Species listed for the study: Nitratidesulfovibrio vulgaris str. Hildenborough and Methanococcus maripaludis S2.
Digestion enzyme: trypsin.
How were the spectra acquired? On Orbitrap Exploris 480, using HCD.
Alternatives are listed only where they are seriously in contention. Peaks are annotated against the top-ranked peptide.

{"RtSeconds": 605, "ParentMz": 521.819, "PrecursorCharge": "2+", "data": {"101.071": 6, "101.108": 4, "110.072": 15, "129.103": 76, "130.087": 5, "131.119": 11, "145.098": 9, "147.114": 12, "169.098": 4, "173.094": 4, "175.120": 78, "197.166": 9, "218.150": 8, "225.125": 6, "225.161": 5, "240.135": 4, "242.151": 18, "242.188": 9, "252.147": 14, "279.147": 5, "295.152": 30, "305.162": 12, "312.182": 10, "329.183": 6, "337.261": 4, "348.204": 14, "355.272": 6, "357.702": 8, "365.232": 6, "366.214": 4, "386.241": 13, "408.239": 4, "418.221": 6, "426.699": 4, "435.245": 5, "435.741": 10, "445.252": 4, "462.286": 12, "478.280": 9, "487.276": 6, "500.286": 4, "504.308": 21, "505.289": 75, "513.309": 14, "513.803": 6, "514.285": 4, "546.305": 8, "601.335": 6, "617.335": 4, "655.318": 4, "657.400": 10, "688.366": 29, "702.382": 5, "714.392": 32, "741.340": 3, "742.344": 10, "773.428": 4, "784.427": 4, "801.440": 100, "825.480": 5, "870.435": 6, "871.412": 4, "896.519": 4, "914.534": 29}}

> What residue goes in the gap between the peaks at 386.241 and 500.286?
Subtraction gives 114.045, which matches the residue mass of asparagine (N) (114.043).

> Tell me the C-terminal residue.
It is lysine (K).

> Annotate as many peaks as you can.
147.114	y1 +K
218.150	y2 +A
386.241	y4 +PA
500.286	y5 +N
601.335	y6 +T
688.366	y7 +S
801.440	y8 +L
914.534	y9 +L
242.188	b2 +KL
355.272	b3 +L
657.400	b6 +STN
825.480	b8 +PA
896.519	b9 +A
129.103	y1-H2O
130.087	y1-NH3
784.427	y8-NH3
225.161	b2-NH3
337.261	b3-H2O
101.108	a1
513.309	p-NH3^2
240.135	internal PAA

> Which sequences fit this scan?
KLLSTNPAAK, probability 0.99

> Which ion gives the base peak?
m/z 801.440 represents y8, namely the last 8 residues (LSTNPAAK), charge 1+.

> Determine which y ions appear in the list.
y1, y2, y4, y5, y6, y7, y8 and y9.